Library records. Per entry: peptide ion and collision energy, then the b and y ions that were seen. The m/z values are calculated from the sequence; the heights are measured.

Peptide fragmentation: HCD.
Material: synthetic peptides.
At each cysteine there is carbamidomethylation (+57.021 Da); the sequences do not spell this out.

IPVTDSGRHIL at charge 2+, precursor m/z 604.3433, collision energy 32
211.144|23 <b2>
310.213|28 <b3>
449.741|9 <y8²⁺>
482.254|16 <b9²⁺>
499.275|11 <y9²⁺>
538.796|23 <b10²⁺>
547.801|100 <y10²⁺>
682.399|22 <y6>
797.426|17 <y7>
898.474|85 <y8>
997.543|52 <y9>

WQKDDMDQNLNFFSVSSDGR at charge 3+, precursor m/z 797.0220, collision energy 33
175.119|8 <y1>
232.140|48 <y2>
261.119|1 <y5²⁺>
315.145|12 <b2>
347.167|4 <y3>
434.199|12 <y4>
460.184|4 <b7²⁺>
521.231|46 <y5>
524.214|5 <b8²⁺>
558.259|2 <y10²⁺>
558.267|2 <b4>
581.235|10 <b9²⁺>
620.300|30 <y6>
637.777|7 <b10²⁺>
673.294|5 <b5>
694.799|1 <b11²⁺>
707.332|100 <y7>
768.333|6 <b12²⁺>
804.334|5 <b6>
854.400|79 <y8>
919.361|8 <b7>
1001.469|47 <y9>
1037.960|1 <y18²⁺>
1047.420|5 <b8>
1115.512|50 <y10>
1161.463|7 <b9>
1228.596|8 <y11>
1274.547|2 <b10>
1342.639|2 <y12>

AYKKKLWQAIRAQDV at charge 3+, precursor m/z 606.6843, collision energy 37
118.086|13 <y1>
233.113|13 <y2>
235.108|11 <b2>
363.203|3 <b3>
459.782|5 <b7²⁺>
491.298|4 <b4>
523.811|8 <b8²⁺>
559.329|6 <b9²⁺>
588.310|25 <y5>
619.393|5 <b5>
664.378|15 <y11²⁺>
701.394|41 <y6>
728.425|30 <y12²⁺>
729.441|7 <b12²⁺>
732.477|12 <b6>
772.431|100 <y7>
792.473|34 <y13²⁺>
793.470|9 <b13²⁺>
850.983|8 <b14²⁺>
874.004|5 <y14²⁺>
900.490|54 <y8>
918.556|3 <b7>
1086.569|38 <y9>
1199.653|25 <y10>
1327.748|10 <y11>

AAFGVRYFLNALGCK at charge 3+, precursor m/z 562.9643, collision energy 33
143.081|23 <b2>
147.113|24 <y1>
307.143|18 <y2>
364.165|43 <y3>
477.249|24 <y4>
548.286|18 <y5>
570.303|5 <b10²⁺>
621.327|8 <y10²⁺>
662.329|25 <y6>
670.861|8 <y11²⁺>
699.372|60 <y12²⁺>
765.404|8 <b7>
772.906|100 <y13²⁺>
775.413|7 <y7>
808.424|20 <y14²⁺>
912.473|13 <b8>
1025.557|8 <b9>

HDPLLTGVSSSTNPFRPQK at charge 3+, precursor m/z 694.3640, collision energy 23
147.113|3 <y1>
253.093|78 <b2>
367.695|1 <b7²⁺>
372.224|7 <y3>
386.727|5 <y6²⁺>
417.229|5 <b8²⁺>
443.748|2 <y7²⁺>
460.745|4 <b9²⁺>
463.230|2 <b4>
494.272|2 <y8²⁺>
528.325|2 <y4>
537.788|2 <y9²⁺>
576.314|4 <b5>
581.304|3 <y10²⁺>
624.820|3 <y11²⁺>
674.354|1 <y12²⁺>
677.362|2 <b6>
702.865|2 <y13²⁺>
734.383|5 <b7>
753.389|6 <y14²⁺>
772.446|12 <y6>
809.931|4 <y15²⁺>
833.452|5 <b8>
855.434|7 <b16²⁺>
866.473|1 <y16²⁺>
886.489|6 <y7>
914.999|100 <y17²⁺>
920.484|3 <b9>
967.990|2 <b18²⁺>
972.513|16 <y18²⁺>
987.537|3 <y8>
1007.516|1 <b10>
1074.569|2 <y9>
1161.601|2 <y10>
1248.633|2 <y11>
1309.638|1 <b13>

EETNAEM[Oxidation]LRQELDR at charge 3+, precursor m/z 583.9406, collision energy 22
175.119|3 <y1>
259.092|16 <b2>
360.140|1 <b3>
403.230|4 <y3>
408.720|19 <y6²⁺>
465.262|19 <y7²⁺>
532.273|4 <y4>
538.779|34 <y8²⁺>
603.301|100 <y9²⁺>
638.819|100 <y10²⁺>
660.331|7 <y5>
695.841|64 <y11²⁺>
746.365|90 <y12²⁺>
810.886|2 <y13²⁺>

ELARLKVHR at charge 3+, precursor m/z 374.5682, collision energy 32
156.593|11 <y2²⁺>
175.119|100 <y1>
206.127|7 <y3²⁺>
270.174|1 <y4²⁺>
312.178|60 <y2>
326.716|2 <y5²⁺>
404.767|9 <y6²⁺>
405.763|1 <b7²⁺>
411.246|66 <y3>
440.285|79 <y7²⁺>
470.272|3 <b4>
474.293|2 <b8²⁺>
496.827|36 <y8²⁺>
539.341|17 <y4>
652.425|8 <y5>
711.451|4 <b6>

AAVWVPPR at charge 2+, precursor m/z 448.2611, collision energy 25
143.081|11 <b2>
175.119|4 <y1>
242.150|21 <b3>
272.172|2 <y2>
327.690|9 <y5²⁺>
369.224|96 <y3>
377.224|12 <y6²⁺>
428.229|21 <b4>
468.293|71 <y4>
527.298|8 <b5>
654.372|100 <y5>
753.441|10 <y6>
824.478|1 <y7>

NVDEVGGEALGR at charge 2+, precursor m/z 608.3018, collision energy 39
175.119|32 <y1>
214.119|20 <b2>
232.140|12 <y2>
301.666|1 <y6²⁺>
329.146|25 <b3>
345.224|5 <y3>
416.262|22 <y4>
458.188|7 <b4>
545.304|4 <y5>
602.326|13 <y6>
659.347|100 <y7>
758.416|42 <y8>
887.458|17 <y9>
984.463|2 <b10>
1002.485|23 <y10>

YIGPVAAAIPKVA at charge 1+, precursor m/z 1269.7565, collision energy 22
414.271|6 <y4>
527.355|5 <y5>
598.392|8 <y6>
672.372|5 <b7>
743.409|34 <b8>
856.493|100 <b9>
936.588|5 <y10>
993.609|7 <y11>
1180.709|37 <b12>

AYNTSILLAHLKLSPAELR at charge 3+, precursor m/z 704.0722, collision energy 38
175.119|100 <y1>
235.108|47 <b2>
288.203|45 <y2>
582.348|25 <y10²⁺>
585.336|29 <y5>
672.367|27 <y6>
730.951|35 <y13²⁺>
785.452|45 <y7>
831.009|18 <y15²⁺>
913.547|68 <y8>
938.554|20 <y17²⁺>
1026.631|45 <y9>
1163.690|31 <y10>
1234.727|41 <y11>
1347.811|27 <y12>

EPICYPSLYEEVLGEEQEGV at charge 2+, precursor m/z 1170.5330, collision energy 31
118.086|18 <y1>
175.108|45 <y2>
304.150|28 <y3>
432.209|52 <y4>
500.217|27 <b4>
561.251|24 <y5>
663.281|74 <b5>
747.316|22 <y7>
847.365|25 <b7>
860.400|59 <y8>
960.450|81 <b8>
1123.513|59 <b9>
1252.555|45 <b10>
1381.598|100 <b11>
1480.667|55 <b12>
1593.750|18 <b13>